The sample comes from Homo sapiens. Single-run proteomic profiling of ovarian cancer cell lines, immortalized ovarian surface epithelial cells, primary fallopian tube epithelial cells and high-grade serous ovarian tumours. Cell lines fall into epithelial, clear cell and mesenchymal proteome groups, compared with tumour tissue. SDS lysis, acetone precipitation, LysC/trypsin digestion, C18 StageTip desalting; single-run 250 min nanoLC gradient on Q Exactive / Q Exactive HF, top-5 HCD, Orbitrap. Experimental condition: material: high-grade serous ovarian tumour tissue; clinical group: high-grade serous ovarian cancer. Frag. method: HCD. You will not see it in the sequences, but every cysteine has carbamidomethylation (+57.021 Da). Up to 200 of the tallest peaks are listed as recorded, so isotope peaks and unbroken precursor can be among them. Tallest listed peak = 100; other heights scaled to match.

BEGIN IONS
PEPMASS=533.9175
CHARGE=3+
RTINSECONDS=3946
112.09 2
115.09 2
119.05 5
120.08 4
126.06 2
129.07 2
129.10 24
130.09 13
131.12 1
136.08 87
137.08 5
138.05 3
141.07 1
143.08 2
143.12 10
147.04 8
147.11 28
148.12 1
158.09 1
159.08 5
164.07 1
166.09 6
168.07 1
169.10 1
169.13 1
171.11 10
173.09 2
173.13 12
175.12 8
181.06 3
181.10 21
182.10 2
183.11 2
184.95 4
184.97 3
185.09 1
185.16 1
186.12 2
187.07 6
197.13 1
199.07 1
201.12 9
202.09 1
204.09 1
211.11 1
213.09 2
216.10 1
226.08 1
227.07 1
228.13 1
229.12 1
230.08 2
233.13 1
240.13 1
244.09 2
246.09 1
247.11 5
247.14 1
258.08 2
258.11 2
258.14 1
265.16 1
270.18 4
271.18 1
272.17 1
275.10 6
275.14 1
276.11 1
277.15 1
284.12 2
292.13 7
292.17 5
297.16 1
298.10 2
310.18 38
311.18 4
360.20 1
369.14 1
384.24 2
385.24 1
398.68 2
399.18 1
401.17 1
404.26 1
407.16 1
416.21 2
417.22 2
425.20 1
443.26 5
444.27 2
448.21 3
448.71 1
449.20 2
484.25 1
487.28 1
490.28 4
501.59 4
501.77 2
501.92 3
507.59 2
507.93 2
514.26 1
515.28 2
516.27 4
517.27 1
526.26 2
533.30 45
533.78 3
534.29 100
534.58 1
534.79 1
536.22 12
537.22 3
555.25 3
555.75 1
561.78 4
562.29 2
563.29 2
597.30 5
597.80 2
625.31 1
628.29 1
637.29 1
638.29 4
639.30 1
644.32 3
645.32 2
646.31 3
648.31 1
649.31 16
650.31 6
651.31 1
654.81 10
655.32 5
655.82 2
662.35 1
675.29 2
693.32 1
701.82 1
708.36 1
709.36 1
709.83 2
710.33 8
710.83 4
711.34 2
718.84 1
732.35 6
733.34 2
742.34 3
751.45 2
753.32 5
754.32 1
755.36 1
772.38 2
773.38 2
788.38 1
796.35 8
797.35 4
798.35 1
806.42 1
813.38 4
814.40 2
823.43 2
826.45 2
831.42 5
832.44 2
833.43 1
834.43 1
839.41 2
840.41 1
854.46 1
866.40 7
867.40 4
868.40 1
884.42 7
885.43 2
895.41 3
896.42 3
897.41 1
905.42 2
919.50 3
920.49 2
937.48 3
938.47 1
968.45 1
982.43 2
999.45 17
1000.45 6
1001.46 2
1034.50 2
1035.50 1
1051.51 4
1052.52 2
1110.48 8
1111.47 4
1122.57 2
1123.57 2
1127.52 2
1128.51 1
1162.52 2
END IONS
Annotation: 147.11 y(1), 310.18 y(2), 425.20 y(3), 823.43 y(6), 937.48 y(7), 1051.51 y(8), 526.26 y(8)^2+, 1122.57 y(9), 561.78 y(9)^2+, 597.30 y(10)^2+, 654.81 y(11)^2+, 718.84 y(12)^2+, 292.13 b(2), 407.16 b(3), 129.10 y(1)-H2O, 130.09 y(1)-NH3, 292.17 y(2)-H2O, 693.32 y(5)-NH3, 1034.50 y(8)-NH3, 646.31 y(11)-NH3^2+, 709.83 y(12)-H2O^2+, 710.33 y(12)-NH3^2+, 275.10 b(2)-NH3, 115.09 AA-CO internal, 143.08 AA internal, 159.08 DA-CO internal, 187.07 DA internal, 216.10 QD-CO internal, 228.13 NL internal, 244.09 QD internal, 258.11 DAA internal, 384.24 NLR internal, 514.26 LRED internal, 112.09 imm(R-NH3), 136.08 imm(Y), 137.08 imm(Y) M+1, 148.12 y(1) M+1, 276.11 b(2)-NH3 M+1, 311.18 y(2) M+1, 385.24 NLR internal M+1, 562.29 y(9)^2+ M+1, 597.80 y(10)^2+ M+1, 655.32 y(11)^2+ M+1, 655.82 y(11)^2+ M+2, 1035.50 y(8)-NH3 M+1, 1052.52 y(8) M+1, 1123.57 y(9) M+1
Suggested sequence: YQDAANNLREDYK
Posterior probability: 99%
Not ruled out: -
PTMs: none | Formula: C68H102N20O25 | Calculated monoisotopic mass: 1598.7325 Da | Error: -1.1 ppm | Backbone bonds with an ion: 10 of 12 | Protein: Protein disulfide-isomerase A4 (PDIA4, P13667) | Position in protein: 323-335 | Stretches of unproven order: L8-E10